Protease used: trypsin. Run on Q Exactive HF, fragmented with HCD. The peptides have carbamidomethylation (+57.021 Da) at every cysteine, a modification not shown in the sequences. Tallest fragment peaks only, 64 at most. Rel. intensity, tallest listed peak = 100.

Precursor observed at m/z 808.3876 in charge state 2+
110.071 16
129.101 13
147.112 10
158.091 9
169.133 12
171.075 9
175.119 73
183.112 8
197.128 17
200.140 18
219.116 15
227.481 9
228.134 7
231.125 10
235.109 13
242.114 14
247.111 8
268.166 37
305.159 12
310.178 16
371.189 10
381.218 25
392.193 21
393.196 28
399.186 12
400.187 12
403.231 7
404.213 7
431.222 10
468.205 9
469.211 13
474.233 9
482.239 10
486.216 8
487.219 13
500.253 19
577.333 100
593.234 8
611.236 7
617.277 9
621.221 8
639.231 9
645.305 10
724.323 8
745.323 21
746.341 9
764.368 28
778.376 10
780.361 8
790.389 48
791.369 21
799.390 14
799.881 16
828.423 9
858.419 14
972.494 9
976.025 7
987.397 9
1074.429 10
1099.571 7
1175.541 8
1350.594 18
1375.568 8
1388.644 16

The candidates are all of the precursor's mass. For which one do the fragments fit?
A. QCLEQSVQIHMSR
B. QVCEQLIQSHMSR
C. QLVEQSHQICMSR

Answer: B (QVCEQLIQSHMSR). The b and y ions that match come to 2 for A, 7 for B and 2 for C.

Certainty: almost certain
Peaks accounted for: 175.119 is y1, 393.196 is y3, 617.277 is y5, 858.419 is y7, 1099.571 is y9, 1388.644 is y11, 228.134 is b2, 158.091 is y1-NH3, 200.140 is a2, 799.390 is precursor-H2O++, 799.881 is precursor-NH3++, 371.189 is internal EQL, 110.071 is H immonium